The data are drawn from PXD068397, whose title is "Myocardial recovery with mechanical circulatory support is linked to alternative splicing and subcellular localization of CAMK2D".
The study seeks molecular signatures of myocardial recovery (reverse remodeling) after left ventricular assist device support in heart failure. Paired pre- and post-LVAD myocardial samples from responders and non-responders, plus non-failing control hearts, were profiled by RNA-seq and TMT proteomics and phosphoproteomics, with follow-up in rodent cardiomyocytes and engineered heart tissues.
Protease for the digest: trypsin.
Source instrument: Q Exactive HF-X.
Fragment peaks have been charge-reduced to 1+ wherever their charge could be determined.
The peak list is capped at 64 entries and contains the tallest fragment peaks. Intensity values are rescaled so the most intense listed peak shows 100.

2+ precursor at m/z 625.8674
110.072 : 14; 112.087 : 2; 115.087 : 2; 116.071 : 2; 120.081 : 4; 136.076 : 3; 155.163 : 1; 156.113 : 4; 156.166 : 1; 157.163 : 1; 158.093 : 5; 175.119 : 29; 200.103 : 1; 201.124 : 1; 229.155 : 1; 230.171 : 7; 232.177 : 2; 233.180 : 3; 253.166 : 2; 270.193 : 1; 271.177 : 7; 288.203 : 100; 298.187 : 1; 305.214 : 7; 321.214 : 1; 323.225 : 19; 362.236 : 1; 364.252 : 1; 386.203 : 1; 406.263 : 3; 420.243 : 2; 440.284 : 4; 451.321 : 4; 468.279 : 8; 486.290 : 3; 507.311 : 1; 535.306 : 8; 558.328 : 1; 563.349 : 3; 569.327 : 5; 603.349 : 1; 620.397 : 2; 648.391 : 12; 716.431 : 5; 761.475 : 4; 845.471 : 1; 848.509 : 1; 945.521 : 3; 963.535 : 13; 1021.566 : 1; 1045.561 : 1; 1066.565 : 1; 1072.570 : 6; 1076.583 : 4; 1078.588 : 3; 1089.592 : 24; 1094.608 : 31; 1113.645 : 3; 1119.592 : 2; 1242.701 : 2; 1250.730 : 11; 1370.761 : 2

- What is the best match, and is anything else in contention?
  {"[+304.2071]-TELISDIR": "high, 99%"}

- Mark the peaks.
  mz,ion
175.119,y1 +R
288.203,y2 +I
603.349,y5 +ISD
716.431,y6 +L
845.471,y7 +E
406.263,b1 +[+304.2071]-T
535.306,b2 +E
648.391,b3 +L
761.475,b4 +I
848.509,b5 +S
963.535,b6 +D
158.093,y1-NH3
270.193,y2-H2O
271.177,y2-NH3
386.203,y3-NH3
945.521,b6-H2O
507.311,a2
620.397,a3
1250.730,precursor
201.124,IS internal
112.087,immonium R-NH3
305.214,cleaved tag

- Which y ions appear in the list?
  y1, y2, y5, y6 and y7.

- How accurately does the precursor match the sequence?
  Since the calculated m/z is 625.8674, the error works out to 0.0 ppm.